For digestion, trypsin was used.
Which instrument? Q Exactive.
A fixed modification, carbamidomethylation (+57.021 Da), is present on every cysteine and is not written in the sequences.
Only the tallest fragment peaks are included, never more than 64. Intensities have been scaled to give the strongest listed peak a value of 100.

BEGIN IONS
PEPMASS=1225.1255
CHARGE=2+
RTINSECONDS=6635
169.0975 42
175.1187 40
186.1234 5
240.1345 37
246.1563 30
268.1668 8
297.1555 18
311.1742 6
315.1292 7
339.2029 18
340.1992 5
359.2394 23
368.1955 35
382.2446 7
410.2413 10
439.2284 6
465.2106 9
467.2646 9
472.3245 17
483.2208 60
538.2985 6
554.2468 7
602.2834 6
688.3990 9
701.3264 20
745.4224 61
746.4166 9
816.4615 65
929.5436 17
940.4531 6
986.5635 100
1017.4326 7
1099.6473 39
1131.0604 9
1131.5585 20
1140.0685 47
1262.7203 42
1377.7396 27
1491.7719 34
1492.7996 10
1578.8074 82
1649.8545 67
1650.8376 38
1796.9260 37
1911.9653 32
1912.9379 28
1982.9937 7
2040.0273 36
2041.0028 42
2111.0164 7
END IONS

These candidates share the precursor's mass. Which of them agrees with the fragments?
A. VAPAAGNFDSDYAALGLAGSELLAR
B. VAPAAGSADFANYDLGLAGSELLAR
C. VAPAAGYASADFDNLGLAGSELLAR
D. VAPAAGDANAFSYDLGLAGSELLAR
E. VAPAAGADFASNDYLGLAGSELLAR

E, which is VAPAAGADFASNDYLGLAGSELLAR. Ion types: b and y; matched: 18 for A, 20 for B, 18 for C, 20 for D and 26 for E.

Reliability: firm
Fragment ions:
- y1 +R, 175.1187
- y2 +A, 246.1563
- y3 +L, 359.2394
- y4 +L, 472.3245
- y6 +SE, 688.3990
- y7 +G, 745.4224
- y8 +A, 816.4615
- y9 +L, 929.5436
- y10 +G, 986.5635
- y11 +L, 1099.6473
- y12 +Y, 1262.7203
- y13 +D, 1377.7396
- y14 +N, 1491.7719
- y15 +S, 1578.8074
- y16 +A, 1649.8545
- y17 +F, 1796.9260
- y18 +D, 1911.9653
- y19 +A, 1982.9937
- y20 +G, 2040.0273
- y21 +A, 2111.0164
- y23 2+ +PA, 1140.0685
- b3 +VAP, 268.1668
- b4 +A, 339.2029
- b5 +A, 410.2413
- b6 +G, 467.2646
- b7 +A, 538.2985
- y23-H2O 2+, 1131.0604
- y23-NH3 2+, 1131.5585
- b11-H2O, 940.4531
- a5, 382.2446
- internal AP, 169.0975
- internal APA, 240.1345
- internal PAAG, 297.1555
- internal APAA, 311.1742
- internal AGAD, 315.1292
- internal PAAGA, 368.1955
- internal PAAGAD, 483.2208